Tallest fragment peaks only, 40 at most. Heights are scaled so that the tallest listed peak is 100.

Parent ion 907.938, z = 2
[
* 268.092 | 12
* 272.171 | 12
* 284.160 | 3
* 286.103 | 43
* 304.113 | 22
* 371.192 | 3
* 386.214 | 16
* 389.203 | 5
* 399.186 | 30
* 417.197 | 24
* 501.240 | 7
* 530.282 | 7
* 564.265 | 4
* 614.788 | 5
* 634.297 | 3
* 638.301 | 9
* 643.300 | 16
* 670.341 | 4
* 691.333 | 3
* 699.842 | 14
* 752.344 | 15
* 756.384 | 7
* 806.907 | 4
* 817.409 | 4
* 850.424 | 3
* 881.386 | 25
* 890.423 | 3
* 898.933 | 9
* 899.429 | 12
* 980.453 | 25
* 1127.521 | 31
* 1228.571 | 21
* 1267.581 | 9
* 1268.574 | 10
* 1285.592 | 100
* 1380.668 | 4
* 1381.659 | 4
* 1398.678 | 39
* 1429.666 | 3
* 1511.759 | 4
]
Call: DSTLLGTFVENHDNPR
Confidence: firm
PTMs: none | Molecular formula: C77H119N23O28 | Theoretical neutral mass: 1813.8595 Da | Share of listed intensity explained: 96% | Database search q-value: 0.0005 | Neutral mass: 1813.861 Da | Residues the ladder does not order: P15-R16
Peak assignments:
[
* 268.092 | 12 ?
* 272.171 | 12 y2
* 284.160 | 3 ?
* 286.103 | 43 b3-H2O
* 304.113 | 22 b3
* 371.192 | 3 ?
* 386.214 | 16 y3
* 389.203 | 5 a4
* 399.186 | 30 b4-H2O
* 417.197 | 24 b4
* 501.240 | 7 y4
* 530.282 | 7 b5
* 564.265 | 4 y9²⁺
* 614.788 | 5 y10²⁺
* 634.297 | 3 y11-H2O²⁺
* 638.301 | 9 y5
* 643.300 | 16 y11²⁺
* 670.341 | 4 b7-H2O
* 691.333 | 3 y12-NH3²⁺
* 699.842 | 14 y12²⁺
* 752.344 | 15 y6
* 756.384 | 7 y13²⁺
* 806.907 | 4 y14²⁺
* 817.409 | 4 b8-H2O
* 850.424 | 3 y15²⁺
* 881.386 | 25 y7
* 890.423 | 3 ?
* 898.933 | 9 p-H2O²⁺
* 899.429 | 12 p-NH3²⁺
* 980.453 | 25 y8
* 1127.521 | 31 y9
* 1228.571 | 21 y10
* 1267.581 | 9 y11-H2O
* 1268.574 | 10 y11-NH3
* 1285.592 | 100 y11
* 1380.668 | 4 y12-H2O
* 1381.659 | 4 y12-NH3
* 1398.678 | 39 y12
* 1429.666 | 3 b13
* 1511.759 | 4 y13
]

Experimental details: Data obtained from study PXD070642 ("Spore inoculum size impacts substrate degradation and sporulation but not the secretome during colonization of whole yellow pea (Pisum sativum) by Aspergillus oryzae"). Species listed for the study: Lathyrus oleraceus and Aspergillus oryzae RIB40. Recorded for this sample: material: aqueous extract of colonized pea; time: 7 days; medium: whole yellow pea (solid-state fermentation). Protease used: trypsin. Source instrument: Orbitrap Exploris 480.